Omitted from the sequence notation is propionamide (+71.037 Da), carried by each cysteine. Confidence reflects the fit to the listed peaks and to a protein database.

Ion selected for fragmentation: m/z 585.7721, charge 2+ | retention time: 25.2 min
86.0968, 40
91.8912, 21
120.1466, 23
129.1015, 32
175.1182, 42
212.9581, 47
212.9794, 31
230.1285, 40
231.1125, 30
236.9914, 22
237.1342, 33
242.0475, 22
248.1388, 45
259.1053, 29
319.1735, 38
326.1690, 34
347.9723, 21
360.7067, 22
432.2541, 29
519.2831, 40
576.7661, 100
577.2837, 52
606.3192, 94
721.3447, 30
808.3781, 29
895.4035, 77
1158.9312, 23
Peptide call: QFSSDSSISGR (confidence 0.99)
Calculated mass: 1169.5313 Da; From protein: Cubilin (CUBN, F1MKV7); Location: 1941-1951; Measured neutral mass: 1169.530 Da; Cleavage: one end was not made by the enzyme; Order taken from the database: Q1-F2, S9-G10
Assignments: 86.10 Imm-L/I; 175.12 y1+; 248.14 a2+; 259.11 b2-NH3+; 319.17 y3+; 432.25 y4+; 519.28 y5+; 576.77 precursor-H2O++; 606.32 y6+; 721.34 y7+; 808.38 y8+; 895.40 y9+

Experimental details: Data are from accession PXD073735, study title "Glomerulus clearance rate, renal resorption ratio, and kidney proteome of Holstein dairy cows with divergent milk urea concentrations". This one is from Bos taurus. Conditions of this sample: strain: German Holstein; material: kidney cortex and medulla; medium: total mixed ration, 15% crude protein. The digest was prepared with trypsin. Run on Q Exactive HF.